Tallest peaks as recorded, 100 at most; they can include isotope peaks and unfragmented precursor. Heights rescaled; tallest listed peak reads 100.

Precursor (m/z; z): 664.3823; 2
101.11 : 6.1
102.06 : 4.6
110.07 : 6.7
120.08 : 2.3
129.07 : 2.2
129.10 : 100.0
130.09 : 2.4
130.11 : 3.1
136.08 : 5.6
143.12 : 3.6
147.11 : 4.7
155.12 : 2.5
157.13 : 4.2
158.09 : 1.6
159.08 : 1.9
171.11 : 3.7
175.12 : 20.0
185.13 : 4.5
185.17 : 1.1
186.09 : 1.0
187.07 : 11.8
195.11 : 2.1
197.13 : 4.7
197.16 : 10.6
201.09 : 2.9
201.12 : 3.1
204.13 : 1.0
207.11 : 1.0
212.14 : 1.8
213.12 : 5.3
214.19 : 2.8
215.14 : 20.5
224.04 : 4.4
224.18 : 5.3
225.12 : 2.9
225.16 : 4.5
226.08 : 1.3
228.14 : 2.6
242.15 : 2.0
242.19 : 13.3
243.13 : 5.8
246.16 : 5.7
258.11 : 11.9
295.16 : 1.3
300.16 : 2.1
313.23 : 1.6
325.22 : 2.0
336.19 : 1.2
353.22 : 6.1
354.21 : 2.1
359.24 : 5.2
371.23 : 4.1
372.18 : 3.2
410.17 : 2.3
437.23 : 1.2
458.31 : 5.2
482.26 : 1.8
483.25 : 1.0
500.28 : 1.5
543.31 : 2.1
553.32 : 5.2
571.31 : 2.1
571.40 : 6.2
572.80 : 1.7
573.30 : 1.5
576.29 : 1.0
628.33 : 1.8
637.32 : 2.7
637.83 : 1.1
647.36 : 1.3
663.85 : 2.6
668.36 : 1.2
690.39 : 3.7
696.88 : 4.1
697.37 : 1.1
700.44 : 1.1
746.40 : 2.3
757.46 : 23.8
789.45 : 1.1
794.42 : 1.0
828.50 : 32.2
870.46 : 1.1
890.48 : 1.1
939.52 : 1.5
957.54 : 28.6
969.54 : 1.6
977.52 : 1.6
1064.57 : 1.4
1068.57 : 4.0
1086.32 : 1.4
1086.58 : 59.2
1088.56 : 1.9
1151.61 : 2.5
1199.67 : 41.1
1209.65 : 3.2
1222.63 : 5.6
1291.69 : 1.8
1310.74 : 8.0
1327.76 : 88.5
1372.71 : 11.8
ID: KLEEAGEIVIAR
Chance of being right: 0.99
Elemental formula: C58H102N16O19; Monoisotopic mass: 1326.7507 Da; Precursor error: -0.5 ppm; Matched intensity: 64%; Bond coverage: 11 of 11; Neutral mass: 1326.750 Da
Assigned peaks: y1 = 175.12, y2 = 246.16, y3 = 359.24, y4 = 458.31, y5 = 571.40, y6 = 700.44, y7 = 757.46, y8 = 828.50, y9 = 957.54, y10 = 1086.58, y11 = 1199.67, b2 = 242.19, b3 = 371.23, b4 = 500.28, b5 = 571.31, b6 = 628.33, b8 = 870.46, b9 = 969.54, y1-17 = 158.09, y9-18 = 939.52, y10-18 = 1068.57, b2-18 = 224.18, b2-17 = 225.16, b3-18 = 353.22, b3-17 = 354.21, b4-18 = 482.26, b4-17 = 483.25, a1 = 101.11, a2 = 214.19, a5 = 543.31, precursor = 1327.76, internal AG = 129.07, internal IA-28 = 157.13, internal GE-28 = 159.08, internal IA = 185.13, internal GE = 187.07, internal EA = 201.09, internal LE-28 = 215.14, internal LE-18 = 225.12, internal LE = 243.13, internal EAG = 258.11, internal GEI = 300.16, internal LEE = 372.18, imm. E = 102.06

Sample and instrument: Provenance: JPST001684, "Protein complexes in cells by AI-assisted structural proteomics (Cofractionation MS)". Sample species: Bacillus subtilis subsp. subtilis str. 168. Experimental condition: strain: 168. The proteins had been digested by trypsin. The mass spectrometer used for acquisition was Q Exactive.